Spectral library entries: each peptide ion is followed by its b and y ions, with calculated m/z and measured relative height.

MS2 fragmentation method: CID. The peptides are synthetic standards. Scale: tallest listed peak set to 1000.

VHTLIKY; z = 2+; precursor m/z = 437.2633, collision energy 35
637.392|1000 (y5)
237.135|850 (b2)
387.729|540 (y6^2+)
564.350|530 (b5)
182.081|290 (y1)
692.445|230 (b6)
310.176|200 (y2)
536.344|190 (y4)
338.182|150 (b3)
346.726|120 (b6^2+)
423.260|80 (y3)
451.266|80 (b4)
774.451|20 (y6)

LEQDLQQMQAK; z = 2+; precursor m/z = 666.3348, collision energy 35
545.271|1000 (y9^2+)
733.366|700 (y6)
605.308|600 (y5)
961.477|490 (y8)
477.249|430 (y4)
1089.536|350 (y9)
599.304|310 (b5)
846.450|280 (y7)
727.362|260 (b6)
855.421|210 (b7)
986.461|200 (b8)
1114.520|200 (b9)
346.208|190 (y3)
1185.557|170 (b10)
486.219|140 (b4)
243.134|130 (b2)
218.150|110 (y2)
371.193|100 (b3)
609.793|90 (y10^2+)
423.729|20 (y7^2+)
481.242|20 (y8^2+)

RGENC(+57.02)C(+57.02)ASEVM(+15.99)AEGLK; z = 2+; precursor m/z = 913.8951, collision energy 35
1163.457|1000 (b10)
1064.388|733 (b9)
1510.572|707 (b13)
784.300|480 (b14^2+)
1310.492|453 (b11)
317.218|373 (y3)
848.314|373 (b7)
1680.677|347 (b15)
763.402|267 (y7)
517.298|213 (y5)
655.750|213 (b11^2+)
1567.593|213 (b14)
742.813|173 (y13^2+)
446.261|160 (y4)
664.333|160 (y6)
935.346|160 (b8)
1381.529|160 (b12)
892.444|147 (y8)
343.172|120 (b3)
755.790|120 (b13^2+)
777.277|120 (b6)
840.842|120 (b15^2+)
691.268|107 (b12^2+)
1484.618|93 (y13)
582.232|80 (b10^2+)
617.246|80 (b5)
807.334|80 (y14^2+)
979.477|80 (y9)
457.215|67 (b4)
532.698|67 (b9^2+)
605.776|53 (y11^2+)
685.791|53 (y12^2+)
1050.514|53 (y10)
1670.682|53 (y15)
1210.544|40 (y11)
1370.575|40 (y12)
446.726|27 (y8^2+)
468.177|27 (b8^2+)
1613.660|13 (y14)

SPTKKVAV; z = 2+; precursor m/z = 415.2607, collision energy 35
356.721|1000 (b7^2+)
371.745|620 (y7^2+)
323.218|430 (y6^2+)
645.429|310 (y6)
712.435|230 (b7)
185.092|220 (b2)
544.382|220 (y5)
641.398|190 (b6)
189.123|140 (y2)
542.330|70 (b5)
286.140|40 (b3)
321.203|40 (b6^2+)
288.192|20 (y3)
742.482|10 (y7)

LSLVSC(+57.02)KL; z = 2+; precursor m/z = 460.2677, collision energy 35
507.260|1000 (y4)
719.412|730 (y6)
606.328|670 (y5)
413.276|360 (b4)
201.123|250 (b2)
360.210|230 (y6^2+)
806.444|170 (y7)
314.207|140 (b3)
394.720|140 (b7^2+)
788.433|140 (b7)
420.228|130 (y3)
260.197|110 (y2)
403.726|100 (y7^2+)
500.308|40 (b5)
660.339|30 (b6)
132.102|10 (y1)